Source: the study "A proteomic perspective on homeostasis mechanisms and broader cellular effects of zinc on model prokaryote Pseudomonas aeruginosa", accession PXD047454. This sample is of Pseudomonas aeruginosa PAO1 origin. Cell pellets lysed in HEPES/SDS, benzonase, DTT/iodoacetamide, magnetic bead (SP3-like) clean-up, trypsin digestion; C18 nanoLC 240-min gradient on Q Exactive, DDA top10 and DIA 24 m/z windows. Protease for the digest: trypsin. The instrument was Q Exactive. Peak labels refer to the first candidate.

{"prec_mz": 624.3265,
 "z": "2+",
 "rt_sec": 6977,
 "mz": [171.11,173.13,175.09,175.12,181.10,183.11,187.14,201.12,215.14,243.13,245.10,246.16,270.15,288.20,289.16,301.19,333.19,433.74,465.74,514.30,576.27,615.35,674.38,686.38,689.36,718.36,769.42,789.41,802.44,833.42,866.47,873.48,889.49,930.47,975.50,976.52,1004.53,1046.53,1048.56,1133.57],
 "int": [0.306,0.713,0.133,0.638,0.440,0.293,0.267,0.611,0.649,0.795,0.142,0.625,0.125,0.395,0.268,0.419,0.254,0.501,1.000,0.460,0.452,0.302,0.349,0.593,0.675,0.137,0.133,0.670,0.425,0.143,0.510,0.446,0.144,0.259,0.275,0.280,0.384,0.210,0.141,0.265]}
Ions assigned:
y(1) +R	175.12
y(2) +L	288.20
y(4) +PE	514.30
y(5) +T	615.35
y(6) +A	686.38
y(7) +M[Oxidation]	833.42
y(8) +P	930.47
y(8) 2+	465.74
b(2) +LG	171.11
y(7)-CH4SO	769.42
y(8)-CH4SO 2+	433.74
internal ATP	270.15
Assignment: LGFPM[Oxidation]ATPELR
Conf.: 0.99
Alternative assignments: none
Bonds covered: 8 of 10; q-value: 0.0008; Source protein: Glycine--tRNA ligase alpha subunit (glyQ, Q9I7B7); Residues: 294-304; Species: Pseudomonas aeruginosa; Observed mass: 1246.638 Da; Order not fixed by the main ion series: L1-G2, P8-E9
Probably co-isolated: LEMAILSQDAR (2+), giving b(2) 243.13, y(2) 246.16, y(5) 576.27, y(6) 689.36, y(8) 873.48, y(9) 1004.53, y(10) 1133.57